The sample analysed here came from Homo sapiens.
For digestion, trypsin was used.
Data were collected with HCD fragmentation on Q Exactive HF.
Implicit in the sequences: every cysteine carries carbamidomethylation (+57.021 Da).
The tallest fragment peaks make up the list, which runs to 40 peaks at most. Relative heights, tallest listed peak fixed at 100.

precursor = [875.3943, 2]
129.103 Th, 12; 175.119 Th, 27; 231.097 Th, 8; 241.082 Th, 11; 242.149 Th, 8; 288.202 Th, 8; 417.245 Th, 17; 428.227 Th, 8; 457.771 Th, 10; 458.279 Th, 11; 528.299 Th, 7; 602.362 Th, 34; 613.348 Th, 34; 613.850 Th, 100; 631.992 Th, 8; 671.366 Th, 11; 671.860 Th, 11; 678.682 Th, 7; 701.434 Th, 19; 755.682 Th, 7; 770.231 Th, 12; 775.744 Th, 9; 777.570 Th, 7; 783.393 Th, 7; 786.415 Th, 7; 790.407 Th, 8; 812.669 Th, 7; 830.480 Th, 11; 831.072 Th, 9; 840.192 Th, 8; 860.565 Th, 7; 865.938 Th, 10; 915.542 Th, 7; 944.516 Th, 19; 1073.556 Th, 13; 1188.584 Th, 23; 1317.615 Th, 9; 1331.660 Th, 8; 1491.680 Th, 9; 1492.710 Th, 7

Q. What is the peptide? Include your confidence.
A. EESSEDENEVSNILR
Probability: 99%

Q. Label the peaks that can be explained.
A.
y1	175.119
a2	231.097
b2-H2O	241.082
y2	288.202
y5	602.362
y6	701.434
y7	830.480
y8	944.516
y9	1073.556
y10	1188.584
y11	1317.615
y13	1491.680

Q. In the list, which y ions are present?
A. y1, y2, y5, y6, y7, y8, y9, y10, y11 and y13.

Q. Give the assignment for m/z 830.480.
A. m/z 830.480, ion y7, the last 7 residues (EVSNILR), charge 1+.